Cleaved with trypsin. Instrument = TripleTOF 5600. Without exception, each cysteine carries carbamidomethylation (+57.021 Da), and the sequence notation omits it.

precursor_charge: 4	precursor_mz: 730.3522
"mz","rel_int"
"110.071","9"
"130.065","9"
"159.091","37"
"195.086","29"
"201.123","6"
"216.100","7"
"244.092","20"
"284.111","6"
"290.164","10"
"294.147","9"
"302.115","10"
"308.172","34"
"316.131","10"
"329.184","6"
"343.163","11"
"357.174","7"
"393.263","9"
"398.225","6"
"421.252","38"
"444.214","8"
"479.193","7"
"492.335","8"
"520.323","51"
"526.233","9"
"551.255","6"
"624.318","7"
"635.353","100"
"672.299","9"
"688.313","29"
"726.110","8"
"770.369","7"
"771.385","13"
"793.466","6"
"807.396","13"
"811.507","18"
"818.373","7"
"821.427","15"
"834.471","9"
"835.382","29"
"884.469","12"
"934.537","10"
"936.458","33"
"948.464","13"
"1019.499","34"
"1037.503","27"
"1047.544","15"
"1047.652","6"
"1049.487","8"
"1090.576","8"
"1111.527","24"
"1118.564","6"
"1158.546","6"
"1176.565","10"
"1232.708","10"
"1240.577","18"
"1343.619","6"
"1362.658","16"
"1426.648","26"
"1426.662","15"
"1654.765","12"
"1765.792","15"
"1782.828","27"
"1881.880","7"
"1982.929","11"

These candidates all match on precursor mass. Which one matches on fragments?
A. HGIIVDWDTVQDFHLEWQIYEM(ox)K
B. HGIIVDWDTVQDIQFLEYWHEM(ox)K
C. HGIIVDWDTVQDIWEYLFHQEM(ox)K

Answer C: HGIIVDWDTVQDIWEYLFHQEM(ox)K.

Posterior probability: 99%
Labelled peaks:
110.071 imm. H
159.091 imm. W
195.086 b2+
201.123 TV internal
216.100 QD-CO internal
244.092 QD internal
290.164 b3-H2O+
294.147 y2+
302.115 DW internal
308.172 b3+
316.131 WE internal
329.184 TVQ internal
343.163 VQD internal
393.263 a4+
421.252 b4+
479.193 WEY internal
520.323 b5+
551.255 y4+
624.318 b11-NH3++
635.353 b6+
688.313 y5+
770.369 y11++
821.427 b7+
835.382 y6+
884.469 y7-CH4SO+
936.458 b8+
948.464 y7+
1019.499 b9-H2O+
1037.503 b9+
1049.487 y16++
1111.527 y8+
1118.564 b10-H2O+
1176.565 y9-CH4SO+
1240.577 y9+
1362.658 y21++
1426.648 y10+
1654.765 y12+
1765.792 y13-NH3+
1782.828 y13+
1881.880 y14+
1982.929 y15+